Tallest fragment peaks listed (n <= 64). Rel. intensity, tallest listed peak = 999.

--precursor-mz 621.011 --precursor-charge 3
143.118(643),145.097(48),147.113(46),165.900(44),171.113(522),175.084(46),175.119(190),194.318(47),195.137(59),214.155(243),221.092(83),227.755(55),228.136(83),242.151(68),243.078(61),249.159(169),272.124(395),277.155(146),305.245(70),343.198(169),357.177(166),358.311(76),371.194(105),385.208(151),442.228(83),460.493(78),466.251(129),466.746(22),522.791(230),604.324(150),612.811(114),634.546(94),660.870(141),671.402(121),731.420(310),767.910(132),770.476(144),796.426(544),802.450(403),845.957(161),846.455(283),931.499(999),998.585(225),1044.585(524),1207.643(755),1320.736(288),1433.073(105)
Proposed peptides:
1) VAVGDVIYIEANSGAVKR, high, 99%
Elemental formula: C82H137N23O26
Calculated monoisotopic mass: 1860.0105 Da
Intensity explained: 78%
Bond coverage: 11 of 17
Measured neutral mass: 1860.011 Da
Matched peaks: {"y_9": 931.499, "y_11": 1207.643, "a_2": 143.118, "y_15(2+)": 796.426, "y_10": 1044.585, "b_2": 171.113, "y_8": 802.450, "int(VGD)": 272.124, "y_7": 731.420, "y_12": 1320.736, "y_16(2+) M+1": 846.455, "y_10(2+)": 522.791, "y_1": 175.119, "int(IY-CO)": 249.159, "y_16(2+)": 845.957, "int(GDVI)": 385.208, "y_11(2+)": 604.324, "int(IY)": 277.155, "y_12(2+)": 660.870, "y_14(2+)": 767.910, "y_9(2+)": 466.251, "int(VGDV)": 371.194, "int(AVG)": 228.136, "b_5": 442.228}

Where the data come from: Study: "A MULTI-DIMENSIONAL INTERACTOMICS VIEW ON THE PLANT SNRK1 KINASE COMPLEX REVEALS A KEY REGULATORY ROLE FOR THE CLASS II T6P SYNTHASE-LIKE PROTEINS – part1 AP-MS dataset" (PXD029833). Derived from Arabidopsis thaliana. The protease here was trypsin.